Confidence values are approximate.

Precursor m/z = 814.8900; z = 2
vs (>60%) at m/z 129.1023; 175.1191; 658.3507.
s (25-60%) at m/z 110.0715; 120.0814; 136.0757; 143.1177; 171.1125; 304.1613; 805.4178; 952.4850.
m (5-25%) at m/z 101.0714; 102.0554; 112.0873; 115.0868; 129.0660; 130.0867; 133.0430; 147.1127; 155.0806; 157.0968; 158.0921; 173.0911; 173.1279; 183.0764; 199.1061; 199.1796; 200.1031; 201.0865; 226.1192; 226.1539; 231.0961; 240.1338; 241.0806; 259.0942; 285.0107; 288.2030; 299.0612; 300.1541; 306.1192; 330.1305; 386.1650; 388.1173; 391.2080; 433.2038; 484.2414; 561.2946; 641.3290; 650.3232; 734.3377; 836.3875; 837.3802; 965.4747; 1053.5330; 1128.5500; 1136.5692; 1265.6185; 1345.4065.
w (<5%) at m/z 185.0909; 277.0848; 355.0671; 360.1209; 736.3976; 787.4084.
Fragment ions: 175.1191 -> y_1 +R | 304.1613 -> y_2 +E | 433.2038 -> y_3 +E | 561.2946 -> y_4 +K | 658.3507 -> y_5 +P | 805.4178 -> y_6 +F | 952.4850 -> y_7 +F | 1053.5330 -> y_8 +T | 171.1125 -> b_2 +VA | 300.1541 -> b_3 +E | 158.0921 -> y_1-NH3 | 641.3290 -> y_5-NH3 | 787.4084 -> y_6-H2O | 1136.5692 -> y_9-CH4SO | 1265.6185 -> y_10-CH4SO | 143.1177 -> a_2 | 173.0911 -> int AE-CO | 183.0764 -> int AE-H2O | 201.0865 -> int AE | 226.1539 -> int PK | 231.0961 -> int EE-CO | 241.0806 -> int EE-H2O | 259.0942 -> int EE | 277.0848 -> int EM[+15.9949] | 330.1305 -> int AEE | 484.2414 -> int PKEE | 102.0554 -> E immonium | 112.0873 -> R-NH3 immonium | 120.0814 -> F immonium
Possible identities:
#1 VAEEM[+15.9949]TFFPKEER [probable, 90%]
Formula: C72H109N17O24S | Error: +6.3 ppm | Intensity explained: 59% | Backbone bonds with an ion: 10 of 12 | Taxon: Homo sapiens

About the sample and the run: The sample under study is from Homo sapiens. The sample: strain: HUVEC (primary human umbilical vein endothelial cells); material: endothelial cells; treatment: interleukin 1-beta; extract: cytoplasmic fraction; method: Q Exactive, data-dependent acquisition, label-free. The protein sample was treated with trypsin for digestion. Fragmentation method: HCD.